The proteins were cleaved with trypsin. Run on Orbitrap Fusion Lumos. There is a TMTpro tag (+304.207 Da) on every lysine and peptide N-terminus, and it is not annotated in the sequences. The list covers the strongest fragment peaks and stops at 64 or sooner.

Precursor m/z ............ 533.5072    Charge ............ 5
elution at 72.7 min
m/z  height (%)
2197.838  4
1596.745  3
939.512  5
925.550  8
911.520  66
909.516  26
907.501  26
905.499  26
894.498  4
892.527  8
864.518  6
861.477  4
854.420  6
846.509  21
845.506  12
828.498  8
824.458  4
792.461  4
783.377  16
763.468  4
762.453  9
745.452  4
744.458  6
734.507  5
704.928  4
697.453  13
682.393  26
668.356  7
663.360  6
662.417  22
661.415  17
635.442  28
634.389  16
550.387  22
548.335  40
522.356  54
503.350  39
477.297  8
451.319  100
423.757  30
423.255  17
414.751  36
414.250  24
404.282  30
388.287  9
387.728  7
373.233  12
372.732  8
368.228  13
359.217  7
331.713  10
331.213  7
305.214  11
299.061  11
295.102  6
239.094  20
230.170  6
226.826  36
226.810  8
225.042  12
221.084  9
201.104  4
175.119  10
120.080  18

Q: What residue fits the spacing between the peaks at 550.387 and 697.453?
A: The match is phenylalanine (F): gap 147.066, residue mass 147.068.

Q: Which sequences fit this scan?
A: VVMTGPSKDNTPMFVK
P(correct): 0.99
Alternatives: none close

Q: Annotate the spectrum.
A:
imm. F	120.080
intact tag	305.214
b1	404.282
y4²⁺	414.751
y1	451.319
b2	503.350
y2	550.387
b3	634.389
y3	697.453
b8²⁺	704.928
b5	792.461
y4	828.498
b11-NH3²⁺	861.477
b12-H2O²⁺	909.516
y5	925.550

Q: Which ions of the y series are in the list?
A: y1, y2, y3, y4 and y5.

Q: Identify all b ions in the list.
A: b1, b2, b3, b5 and b8.